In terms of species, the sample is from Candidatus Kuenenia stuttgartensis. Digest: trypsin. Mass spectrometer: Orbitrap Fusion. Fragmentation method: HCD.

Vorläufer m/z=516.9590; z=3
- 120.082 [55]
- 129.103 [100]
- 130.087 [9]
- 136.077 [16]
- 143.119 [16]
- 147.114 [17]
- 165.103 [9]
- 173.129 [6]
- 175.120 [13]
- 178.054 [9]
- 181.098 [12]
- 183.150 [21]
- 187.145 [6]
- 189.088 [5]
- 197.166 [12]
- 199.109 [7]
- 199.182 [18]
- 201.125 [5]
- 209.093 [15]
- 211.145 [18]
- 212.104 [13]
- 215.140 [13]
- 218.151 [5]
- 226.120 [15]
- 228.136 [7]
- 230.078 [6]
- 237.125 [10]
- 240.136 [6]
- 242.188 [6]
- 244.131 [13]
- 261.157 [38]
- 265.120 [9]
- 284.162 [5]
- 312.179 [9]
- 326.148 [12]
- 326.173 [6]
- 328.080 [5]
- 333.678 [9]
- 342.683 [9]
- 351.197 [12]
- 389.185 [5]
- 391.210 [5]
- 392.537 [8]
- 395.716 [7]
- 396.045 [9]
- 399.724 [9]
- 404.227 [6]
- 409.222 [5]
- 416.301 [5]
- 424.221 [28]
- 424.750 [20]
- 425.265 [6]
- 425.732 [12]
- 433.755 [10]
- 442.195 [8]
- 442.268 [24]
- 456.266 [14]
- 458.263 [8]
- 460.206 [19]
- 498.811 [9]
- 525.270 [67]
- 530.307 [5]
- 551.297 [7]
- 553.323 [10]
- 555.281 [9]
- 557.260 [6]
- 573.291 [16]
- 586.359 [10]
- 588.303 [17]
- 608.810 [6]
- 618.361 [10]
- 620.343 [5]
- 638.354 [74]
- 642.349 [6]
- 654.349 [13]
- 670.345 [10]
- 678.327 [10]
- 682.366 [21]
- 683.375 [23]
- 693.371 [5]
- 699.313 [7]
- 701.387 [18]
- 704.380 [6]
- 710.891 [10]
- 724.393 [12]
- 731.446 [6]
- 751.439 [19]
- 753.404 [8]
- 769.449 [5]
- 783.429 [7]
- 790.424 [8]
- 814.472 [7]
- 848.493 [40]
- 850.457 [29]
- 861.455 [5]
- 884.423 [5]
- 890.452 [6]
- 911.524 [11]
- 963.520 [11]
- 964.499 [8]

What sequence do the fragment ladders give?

Given a precursor m/z of 516.9590 and a charge of 3+, the neutral mass equals 1547.855 Da.

y series (read from the C-terminus; start 19.018, water plus a proton):
y1 147.114: +128.096 = K
y2 261.157: +114.043 = N
y3 424.221: +163.064 = Y
y4 525.270: +101.049 = T
y5 638.354: +113.084 = L/I
y6 751.439: +113.085 = L/I
y7 848.493: +97.054 = P
y8 963.520: +115.027 = D
End of the y ladder to MH+: 585.34 = a gap that this step does not resolve

b series read N-terminus first; origin at a proton (1.007):
b2 242.188: +241.181 = a gap that fits K + L/I (order open)
b4 458.263: +216.075 = a gap that fits D + T, or E + S (order open)
b5 586.359: +128.096 = K
b6 701.387: +115.028 = D
b8 911.524: +210.137 = a gap that fits L/I + P (order open)

These steps get as far as <gap 241.181><gap 216.075>KDPLLTYNK, leaving the gaps open. Each L may be isoleucine.

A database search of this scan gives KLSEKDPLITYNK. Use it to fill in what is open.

241.181: KL, 241.179 by calculation
216.075: SE, 216.075 by calculation
Total: 1547.856 Da calculated, 1547.855 Da from the precursor.

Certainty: 99%
Annotation: 129.103 (y1-H2O); 638.354 (y5); 525.270 (y4); 848.493 (y7); 261.157 (y2); 424.221 (y3); 683.375 (b6-H2O); 424.750 (y7^2); 460.206 (int(SEKD)); 751.439 (y6); 701.387 (b6); 147.114 (y1); 136.077 (Imm-Y); 456.266 (b8^2); 244.131 (y2-NH3); 654.349 (y11^2); 351.197 (b6^2); 963.520 (y8); 911.524 (b8); 710.891 (y12^2); 586.359 (b5); 130.087 (y1-NH3); 399.724 (b7^2); 342.683 (b6-NH3^2); 458.263 (b4); 242.188 (b2); 326.173 (int(DPL)); 391.210 (b7-NH3^2); 693.371 (b12-NH3^2); 620.343 (y5-H2O)
Further peaks fit a co-eluting peptide: EPFPNNPAEQLHR, charge 3, m/z 516.92; its peaks: 175.120 (y1); 312.179 (y2); 425.265 (y3); 553.323 (y4); 682.366 (y5); 699.313 (b6); 753.404 (y6); 850.457 (y7); 964.499 (y8)